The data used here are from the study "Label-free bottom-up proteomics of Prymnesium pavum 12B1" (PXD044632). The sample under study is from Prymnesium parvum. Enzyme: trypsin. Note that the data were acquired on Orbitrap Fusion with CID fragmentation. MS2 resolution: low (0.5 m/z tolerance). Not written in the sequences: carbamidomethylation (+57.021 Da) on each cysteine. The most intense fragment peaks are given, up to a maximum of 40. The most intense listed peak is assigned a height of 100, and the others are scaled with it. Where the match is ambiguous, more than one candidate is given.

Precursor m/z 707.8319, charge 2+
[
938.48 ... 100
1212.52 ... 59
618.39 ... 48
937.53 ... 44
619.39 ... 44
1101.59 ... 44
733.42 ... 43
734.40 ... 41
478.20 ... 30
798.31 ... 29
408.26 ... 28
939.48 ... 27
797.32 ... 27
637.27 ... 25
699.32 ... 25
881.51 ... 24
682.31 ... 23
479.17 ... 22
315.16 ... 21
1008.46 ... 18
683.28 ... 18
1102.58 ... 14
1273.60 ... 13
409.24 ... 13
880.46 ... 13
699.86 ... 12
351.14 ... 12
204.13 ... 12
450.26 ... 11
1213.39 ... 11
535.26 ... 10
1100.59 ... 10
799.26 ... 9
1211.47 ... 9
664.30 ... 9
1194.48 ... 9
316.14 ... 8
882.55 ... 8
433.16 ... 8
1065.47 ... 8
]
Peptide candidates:
1) AAGDYGFDPLGFGK, 0.99
Modifications: none; Precursor error: -5.1 ppm; Bond coverage: 8 of 13; Source protein: Uncharacterized protein (AB1Y20_002454, A0AB34JB50); Protein's organism: Prymnesium parvum; Precursor neutral mass: 1413.649 Da
Ion assignments:
[
938.48 ... 100 (none)
1212.52 ... 59 (none)
618.39 ... 48 (y6)
937.53 ... 44 (y9)
619.39 ... 44 (none)
1101.59 ... 44 (none)
733.42 ... 43 (y7)
734.40 ... 41 (none)
478.20 ... 30 (b5)
798.31 ... 29 (none)
408.26 ... 28 (y4)
939.48 ... 27 (none)
797.32 ... 27 (b8)
637.27 ... 25 (none)
699.32 ... 25 (none)
881.51 ... 24 (none)
682.31 ... 23 (b7)
479.17 ... 22 (none)
315.16 ... 21 (b4)
1008.46 ... 18 (none)
683.28 ... 18 (none)
1102.58 ... 14 (none)
1273.60 ... 13 (none)
409.24 ... 13 (none)
880.46 ... 13 (y8)
699.86 ... 12 (none)
351.14 ... 12 (y3)
204.13 ... 12 (y2)
450.26 ... 11 (a5)
1213.39 ... 11 (none)
535.26 ... 10 (b6)
1100.59 ... 10 (y10)
799.26 ... 9 (none)
1211.47 ... 9 (b12)
664.30 ... 9 (b7-H2O)
1194.48 ... 9 (none)
316.14 ... 8 (none)
882.55 ... 8 (none)
433.16 ... 8 (none)
1065.47 ... 8 (none)
]